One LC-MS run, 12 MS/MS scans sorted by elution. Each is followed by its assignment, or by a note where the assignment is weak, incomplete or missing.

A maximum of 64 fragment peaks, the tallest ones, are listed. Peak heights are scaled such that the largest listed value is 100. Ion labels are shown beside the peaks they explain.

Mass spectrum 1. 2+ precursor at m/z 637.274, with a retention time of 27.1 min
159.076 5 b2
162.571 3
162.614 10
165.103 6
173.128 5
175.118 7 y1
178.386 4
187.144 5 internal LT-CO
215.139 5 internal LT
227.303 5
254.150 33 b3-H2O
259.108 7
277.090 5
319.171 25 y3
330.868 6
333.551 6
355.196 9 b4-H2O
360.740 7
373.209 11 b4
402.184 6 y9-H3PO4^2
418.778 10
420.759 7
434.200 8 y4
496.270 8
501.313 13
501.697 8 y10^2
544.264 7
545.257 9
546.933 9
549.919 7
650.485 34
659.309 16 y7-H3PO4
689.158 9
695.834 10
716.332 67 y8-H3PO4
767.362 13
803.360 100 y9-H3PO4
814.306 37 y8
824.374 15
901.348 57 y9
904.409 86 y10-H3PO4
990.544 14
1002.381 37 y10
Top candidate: ASLTSGGS[Phospho]VDGSR [99%]

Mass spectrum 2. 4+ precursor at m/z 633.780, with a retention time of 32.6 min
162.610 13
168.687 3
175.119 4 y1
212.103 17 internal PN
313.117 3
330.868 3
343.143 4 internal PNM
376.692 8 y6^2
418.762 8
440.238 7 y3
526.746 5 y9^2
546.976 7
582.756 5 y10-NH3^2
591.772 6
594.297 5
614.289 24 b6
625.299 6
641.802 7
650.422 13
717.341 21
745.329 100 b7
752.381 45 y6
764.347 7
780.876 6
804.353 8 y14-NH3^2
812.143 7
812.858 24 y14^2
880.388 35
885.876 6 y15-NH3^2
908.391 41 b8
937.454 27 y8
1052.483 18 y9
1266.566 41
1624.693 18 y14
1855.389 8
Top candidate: DRPSSAMYPNMTEN[Deamidated]GQPTNHQR [90%]

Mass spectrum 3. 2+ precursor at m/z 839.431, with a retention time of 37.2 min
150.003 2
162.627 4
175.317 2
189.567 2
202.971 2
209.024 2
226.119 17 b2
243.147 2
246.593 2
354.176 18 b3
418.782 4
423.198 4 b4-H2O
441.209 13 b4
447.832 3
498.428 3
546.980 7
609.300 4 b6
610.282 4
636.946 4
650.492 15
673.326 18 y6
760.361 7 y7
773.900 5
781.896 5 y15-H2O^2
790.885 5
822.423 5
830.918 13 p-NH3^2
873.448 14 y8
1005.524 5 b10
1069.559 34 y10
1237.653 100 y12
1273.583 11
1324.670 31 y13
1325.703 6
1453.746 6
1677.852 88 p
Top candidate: PQQSPAPVLSPGSQER [90%]

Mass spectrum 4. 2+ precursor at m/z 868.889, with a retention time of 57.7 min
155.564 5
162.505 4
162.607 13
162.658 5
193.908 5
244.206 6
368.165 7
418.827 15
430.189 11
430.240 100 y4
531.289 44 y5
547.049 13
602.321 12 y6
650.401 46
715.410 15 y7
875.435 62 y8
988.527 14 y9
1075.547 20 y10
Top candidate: ANN[Deamidated]GGC[Carbamidomethyl]SSLC[Carbamidomethyl]LATPTGR [70%]; else AN[Deamidated]NGGC[Carbamidomethyl]SSLC[Carbamidomethyl]LATPTGR [20%]

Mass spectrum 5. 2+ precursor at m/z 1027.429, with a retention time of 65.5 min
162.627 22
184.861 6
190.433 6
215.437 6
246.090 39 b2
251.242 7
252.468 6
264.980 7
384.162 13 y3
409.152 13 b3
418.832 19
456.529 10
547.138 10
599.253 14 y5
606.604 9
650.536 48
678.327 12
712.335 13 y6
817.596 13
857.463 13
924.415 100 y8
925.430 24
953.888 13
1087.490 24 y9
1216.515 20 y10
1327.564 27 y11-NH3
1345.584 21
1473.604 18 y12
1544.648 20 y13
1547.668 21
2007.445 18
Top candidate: MNYTAEQEYPDLSQHNN [99%]
Protein: creatine kinase (ckbb, A0A6P6RNX1)

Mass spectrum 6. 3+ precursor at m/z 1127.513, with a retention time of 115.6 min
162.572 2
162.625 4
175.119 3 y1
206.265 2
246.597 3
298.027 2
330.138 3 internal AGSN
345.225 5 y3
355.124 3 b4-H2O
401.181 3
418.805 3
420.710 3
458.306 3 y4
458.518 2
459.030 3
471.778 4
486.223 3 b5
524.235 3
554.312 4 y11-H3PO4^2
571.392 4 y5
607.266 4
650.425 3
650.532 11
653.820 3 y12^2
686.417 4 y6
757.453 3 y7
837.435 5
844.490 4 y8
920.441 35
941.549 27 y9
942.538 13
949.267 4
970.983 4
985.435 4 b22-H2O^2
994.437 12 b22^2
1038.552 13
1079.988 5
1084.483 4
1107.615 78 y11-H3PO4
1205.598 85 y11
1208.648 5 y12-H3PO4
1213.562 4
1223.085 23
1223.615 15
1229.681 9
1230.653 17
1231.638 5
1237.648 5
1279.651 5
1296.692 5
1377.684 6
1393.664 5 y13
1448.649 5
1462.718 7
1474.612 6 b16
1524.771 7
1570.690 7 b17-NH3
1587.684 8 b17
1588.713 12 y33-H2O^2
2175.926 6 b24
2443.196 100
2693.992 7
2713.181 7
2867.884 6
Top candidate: EGGELN[Deamidated]GGGERGDSSAIAGSNASTPS[Phospho]PSADLLGLR [90%]
Protein: AP-2 complex subunit alpha (LOC113045745, A0A6P6JQL5)

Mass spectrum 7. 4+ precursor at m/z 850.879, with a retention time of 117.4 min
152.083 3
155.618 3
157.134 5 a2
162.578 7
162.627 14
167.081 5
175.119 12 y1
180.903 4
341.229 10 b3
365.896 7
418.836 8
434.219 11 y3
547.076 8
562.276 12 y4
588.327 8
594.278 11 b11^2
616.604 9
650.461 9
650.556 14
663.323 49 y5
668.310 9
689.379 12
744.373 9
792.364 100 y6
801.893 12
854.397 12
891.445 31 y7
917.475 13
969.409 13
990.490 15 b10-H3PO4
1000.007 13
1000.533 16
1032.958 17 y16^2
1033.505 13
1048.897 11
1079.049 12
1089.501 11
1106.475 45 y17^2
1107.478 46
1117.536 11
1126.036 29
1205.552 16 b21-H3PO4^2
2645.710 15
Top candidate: AIRPPS[Phospho]VGDDVFESRPNWEDC[Carbamidomethyl]VETQMQR isolated at M+2 [90%]
Protein: Ankyrin-2 isoform X1 (LOC113044307, A0A6P6JJN4)

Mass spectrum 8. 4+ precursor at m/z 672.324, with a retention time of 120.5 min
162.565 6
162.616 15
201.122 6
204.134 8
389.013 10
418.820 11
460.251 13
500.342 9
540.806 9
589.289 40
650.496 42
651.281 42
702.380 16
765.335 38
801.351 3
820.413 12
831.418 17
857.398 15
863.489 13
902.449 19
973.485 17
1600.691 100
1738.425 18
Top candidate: not identified

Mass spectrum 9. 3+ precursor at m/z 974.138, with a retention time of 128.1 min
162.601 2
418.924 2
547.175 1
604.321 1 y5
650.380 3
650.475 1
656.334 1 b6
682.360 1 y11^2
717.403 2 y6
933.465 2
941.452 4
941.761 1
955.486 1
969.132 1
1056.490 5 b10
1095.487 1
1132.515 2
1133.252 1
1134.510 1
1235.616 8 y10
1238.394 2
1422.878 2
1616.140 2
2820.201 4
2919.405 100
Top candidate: DALREAAVDN[Deamidated]GSDELKFQQDLMNIAR [90%]
Protein: T-complex protein 1 subunit beta (LOC113048327, A0A6P6K174)

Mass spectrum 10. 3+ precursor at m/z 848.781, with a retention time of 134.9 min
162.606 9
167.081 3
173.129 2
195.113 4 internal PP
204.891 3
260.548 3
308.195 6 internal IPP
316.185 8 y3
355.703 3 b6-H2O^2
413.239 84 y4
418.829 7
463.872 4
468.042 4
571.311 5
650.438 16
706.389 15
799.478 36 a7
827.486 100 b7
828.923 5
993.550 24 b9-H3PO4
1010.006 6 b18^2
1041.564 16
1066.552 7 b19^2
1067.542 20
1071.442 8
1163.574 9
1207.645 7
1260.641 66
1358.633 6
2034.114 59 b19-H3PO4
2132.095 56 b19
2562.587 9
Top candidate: RYPLTPVPS[Phospho]PPSTPHPTLIPPLS [45%]; else RYPLTPVPSPPST[Phospho]PHPTLIPPLS [5%]
The peaks do not settle the modification site.

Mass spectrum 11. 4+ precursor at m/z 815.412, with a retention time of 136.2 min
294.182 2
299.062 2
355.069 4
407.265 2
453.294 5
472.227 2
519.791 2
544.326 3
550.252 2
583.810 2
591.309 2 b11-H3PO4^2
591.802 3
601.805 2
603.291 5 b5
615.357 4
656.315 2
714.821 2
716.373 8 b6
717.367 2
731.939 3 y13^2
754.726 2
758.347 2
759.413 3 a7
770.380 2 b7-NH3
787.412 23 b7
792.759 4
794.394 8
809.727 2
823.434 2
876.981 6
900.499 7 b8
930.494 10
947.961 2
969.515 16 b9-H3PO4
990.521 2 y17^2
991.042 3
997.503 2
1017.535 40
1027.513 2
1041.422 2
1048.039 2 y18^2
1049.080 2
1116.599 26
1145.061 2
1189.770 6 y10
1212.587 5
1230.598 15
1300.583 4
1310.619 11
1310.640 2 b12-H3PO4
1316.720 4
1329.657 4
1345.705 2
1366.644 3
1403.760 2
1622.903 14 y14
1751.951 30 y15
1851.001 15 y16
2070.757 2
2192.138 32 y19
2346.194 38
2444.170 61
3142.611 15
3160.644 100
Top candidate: SRPDFLALS[Phospho]PDEVEC[Carbamidomethyl]SADHISRPILILK [90%]
Protein: Protein phosphatase 1H (LOC113066625, A0A6P6MDB0)

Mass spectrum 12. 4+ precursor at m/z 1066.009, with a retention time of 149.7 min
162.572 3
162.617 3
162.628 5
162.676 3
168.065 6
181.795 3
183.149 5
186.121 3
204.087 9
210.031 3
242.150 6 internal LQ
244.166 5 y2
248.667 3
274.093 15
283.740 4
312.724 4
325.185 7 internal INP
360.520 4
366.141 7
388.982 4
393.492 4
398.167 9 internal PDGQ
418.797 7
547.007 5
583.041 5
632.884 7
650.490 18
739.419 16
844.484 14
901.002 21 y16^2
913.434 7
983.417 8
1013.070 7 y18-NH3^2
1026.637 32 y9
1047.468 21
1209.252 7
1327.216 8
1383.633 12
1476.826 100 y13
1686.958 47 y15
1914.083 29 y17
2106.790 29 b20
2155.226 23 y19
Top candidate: N[Deamidated]GC[Carbamidomethyl]SFASDDSDHNTTPDGQVLQINPIPDTHPLLVFVNPK [40%]; else NGC[Carbamidomethyl]SFASDDSDHN[Deamidated]TTPDGQVLQINPIPDTHPLLVFVNPK [15%]

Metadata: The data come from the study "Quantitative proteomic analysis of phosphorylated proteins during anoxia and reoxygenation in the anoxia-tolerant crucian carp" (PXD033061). The sample derives from Carassius carassius. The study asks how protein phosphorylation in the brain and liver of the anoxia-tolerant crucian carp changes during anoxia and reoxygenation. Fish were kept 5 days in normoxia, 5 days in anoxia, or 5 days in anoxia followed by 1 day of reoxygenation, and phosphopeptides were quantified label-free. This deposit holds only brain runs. Experimental condition: material: brain; extract: phosphopeptides (TiO2 enrichment). Cleaved with trypsin. Measurements were performed with Q Exactive as the instrument.